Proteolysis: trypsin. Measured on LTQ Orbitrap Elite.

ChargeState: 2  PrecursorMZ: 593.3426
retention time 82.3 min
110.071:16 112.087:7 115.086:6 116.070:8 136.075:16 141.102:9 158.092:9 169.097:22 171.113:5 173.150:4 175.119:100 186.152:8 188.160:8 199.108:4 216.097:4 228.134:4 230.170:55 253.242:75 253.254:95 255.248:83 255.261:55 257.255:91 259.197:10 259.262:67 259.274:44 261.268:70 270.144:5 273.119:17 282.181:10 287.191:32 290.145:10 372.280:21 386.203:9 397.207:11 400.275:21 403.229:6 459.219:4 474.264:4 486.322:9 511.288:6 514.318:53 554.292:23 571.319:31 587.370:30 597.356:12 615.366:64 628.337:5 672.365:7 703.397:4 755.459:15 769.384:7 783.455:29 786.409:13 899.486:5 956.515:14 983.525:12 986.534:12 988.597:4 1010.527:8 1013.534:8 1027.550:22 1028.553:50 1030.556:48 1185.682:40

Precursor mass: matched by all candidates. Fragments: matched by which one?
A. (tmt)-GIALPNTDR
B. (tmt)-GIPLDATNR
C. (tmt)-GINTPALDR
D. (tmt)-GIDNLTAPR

Answer: C
How many b and y ions match? 6 for A, 5 for B, 13 for C and 5 for D.

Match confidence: almost certain
Peak annotations:
* 175.119 = y1
* 290.145 = y2
* 403.229 = y3
* 474.264 = y4
* 571.319 = y5
* 672.365 = y6
* 786.409 = y7
* 899.486 = y8
* 287.191 = b1
* 400.275 = b2
* 514.318 = b3
* 615.366 = b4
* 783.455 = b6
* 158.092 = y1-NH3
* 273.119 = y2-NH3
* 386.203 = y3-NH3
* 554.292 = y5-NH3
* 769.384 = y7-NH3
* 597.356 = b4-H2O
* 259.197 = a1
* 372.280 = a2
* 486.322 = a3
* 587.370 = a4
* 755.459 = a6
* 1185.682 = precursor
* 270.144 = int. TPA
* 282.181 = int. PAL
* 397.207 = int. PALD
* 112.087 = Imm-R-NH3
* 230.170 = tag ion